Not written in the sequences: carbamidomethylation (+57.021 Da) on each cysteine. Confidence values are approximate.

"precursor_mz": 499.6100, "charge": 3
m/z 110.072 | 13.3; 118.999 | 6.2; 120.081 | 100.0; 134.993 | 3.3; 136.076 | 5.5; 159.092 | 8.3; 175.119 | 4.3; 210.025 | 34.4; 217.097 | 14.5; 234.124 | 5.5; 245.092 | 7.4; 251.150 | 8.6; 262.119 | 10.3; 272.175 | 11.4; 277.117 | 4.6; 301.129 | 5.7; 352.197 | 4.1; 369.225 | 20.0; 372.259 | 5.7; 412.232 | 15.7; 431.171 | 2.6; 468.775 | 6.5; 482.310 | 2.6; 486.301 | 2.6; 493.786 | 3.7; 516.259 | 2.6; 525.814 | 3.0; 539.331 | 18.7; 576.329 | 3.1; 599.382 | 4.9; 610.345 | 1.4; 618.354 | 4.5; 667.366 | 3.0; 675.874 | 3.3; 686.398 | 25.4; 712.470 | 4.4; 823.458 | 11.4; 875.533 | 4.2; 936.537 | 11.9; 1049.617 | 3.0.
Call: FNWILHFGLPPR (prob. 99%)
Mods: none | Formula: C75H105N19O14 | Precursor mass error: -0.4 ppm | Species: Caenorhabditis elegans | Measured neutral mass: 1495.808 Da | Residues the ladder does not order: F1-N2
What each peak is: Imm-H (110.072), Imm-F (120.081), Imm-W (159.092), y1 (175.119), a2 (234.124), b2-17 (245.092), int(LH) (251.150), b2 (262.119), y2 (272.175), int(NW) (301.129), y3-17 (352.197), y3 (369.225), y7(2+) (412.232), b3-17 (431.171), y8(2+) (468.775), y4 (482.310), y5 (539.331), y10(2+) (618.354), y6 (686.398), y7 (823.458), y8 (936.537), y9 (1049.617)

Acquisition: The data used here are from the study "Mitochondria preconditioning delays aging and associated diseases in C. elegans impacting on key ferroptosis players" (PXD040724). Organism: Caenorhabditis elegans. Enzyme: trypsin. The instrument in this experiment was Q Exactive.